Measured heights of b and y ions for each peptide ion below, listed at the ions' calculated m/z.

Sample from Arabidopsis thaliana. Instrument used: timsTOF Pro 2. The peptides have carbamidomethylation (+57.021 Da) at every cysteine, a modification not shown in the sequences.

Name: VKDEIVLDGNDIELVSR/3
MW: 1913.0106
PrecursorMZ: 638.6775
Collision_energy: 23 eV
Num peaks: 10
474.303 435 y4
542.288 584 b10²⁺
585.324 539 b5
599.801 136 b11²⁺
603.346 500 y5
716.430 584 y6
797.477 779 b7
831.457 999 y7
843.931 850 y15²⁺
1117.548 863 y10

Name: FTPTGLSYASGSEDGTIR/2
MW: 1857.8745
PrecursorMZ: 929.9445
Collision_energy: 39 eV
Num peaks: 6
504.245 999 b5
690.342 674 y6
704.361 991 b7
867.425 208 b8
992.464 549 y10
1155.528 699 y11

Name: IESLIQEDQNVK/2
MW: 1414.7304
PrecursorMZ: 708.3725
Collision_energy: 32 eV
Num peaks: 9
330.166 877 b3
443.250 625 b4
556.334 905 b5
732.352 999 y6
860.411 532 y7
973.495 180 y8
1056.521 467 b9
1173.611 726 y10
1302.654 216 y11

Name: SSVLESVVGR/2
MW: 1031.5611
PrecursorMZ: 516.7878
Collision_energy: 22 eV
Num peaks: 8
274.140 999 b3
430.277 436 y4
516.266 766 b5
517.309 864 y5
646.352 811 y6
759.436 894 y7
801.435 691 b8
858.504 496 y8

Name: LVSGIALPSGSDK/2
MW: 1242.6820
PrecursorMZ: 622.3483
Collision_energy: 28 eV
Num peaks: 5
493.225 518 y5
590.278 916 y6
774.399 999 y8
944.505 611 y10
1031.537 537 y11

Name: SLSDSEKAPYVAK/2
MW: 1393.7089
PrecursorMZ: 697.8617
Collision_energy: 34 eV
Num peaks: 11
317.218 145 y3
403.182 999 b4
577.334 276 y5
648.372 396 y6
818.389 578 b8
905.509 792 y8
992.541 584 y9
1078.505 308 b10
1107.568 478 y10
1194.600 346 y11
1248.611 157 b12

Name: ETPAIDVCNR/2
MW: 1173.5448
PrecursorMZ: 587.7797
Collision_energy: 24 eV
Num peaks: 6
399.187 833 b4
449.193 359 y3
548.261 999 y4
663.288 859 y5
847.409 876 y7
944.462 639 y8

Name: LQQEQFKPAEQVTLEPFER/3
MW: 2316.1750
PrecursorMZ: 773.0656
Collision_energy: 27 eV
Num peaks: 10
499.251 650 b4
548.283 880 y4
677.325 538 y5
713.870 573 b12²⁺
764.394 678 b13²⁺
790.409 685 y6
845.944 950 y14²⁺
891.457 999 y7
902.473 587 b7
909.973 643 y15²⁺

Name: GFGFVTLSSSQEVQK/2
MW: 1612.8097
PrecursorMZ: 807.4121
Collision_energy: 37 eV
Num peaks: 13
374.240 542 y3
409.187 674 b4
503.282 143 y4
508.255 51 b5
609.303 440 b6
718.373 377 y6
722.387 999 b7
805.405 617 y7
809.419 508 b8
892.437 548 y8
1005.521 497 y9
1106.569 314 y10
1205.637 245 y11

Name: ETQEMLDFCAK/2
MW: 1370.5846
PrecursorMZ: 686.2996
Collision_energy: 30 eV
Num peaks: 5
378.181 999 y3
525.249 495 y4
640.276 939 y5
753.360 521 y6
884.400 922 y7

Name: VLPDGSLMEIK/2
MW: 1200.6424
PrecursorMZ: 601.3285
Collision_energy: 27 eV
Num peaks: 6
520.280 503 y4
633.364 735 y5
720.396 464 y6
777.417 999 y7
892.444 839 y8
989.497 591 y9

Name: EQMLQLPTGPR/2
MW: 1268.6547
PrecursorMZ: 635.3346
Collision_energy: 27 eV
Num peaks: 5
527.294 999 y5
640.378 417 y6
768.436 489 y7
881.520 469 y8
1012.561 350 y9

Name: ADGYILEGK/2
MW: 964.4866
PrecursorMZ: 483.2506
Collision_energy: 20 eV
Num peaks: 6
446.261 215 y4
559.345 849 y5
633.324 764 b6
722.408 673 y6
779.430 999 y7
894.457 751 y8

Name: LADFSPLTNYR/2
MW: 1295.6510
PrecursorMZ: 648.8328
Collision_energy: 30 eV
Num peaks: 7
300.155 999 b3
447.224 522 b4
763.410 961 y6
850.442 265 y7
997.510 530 y8
1112.537 310 y9
1183.574 795 y10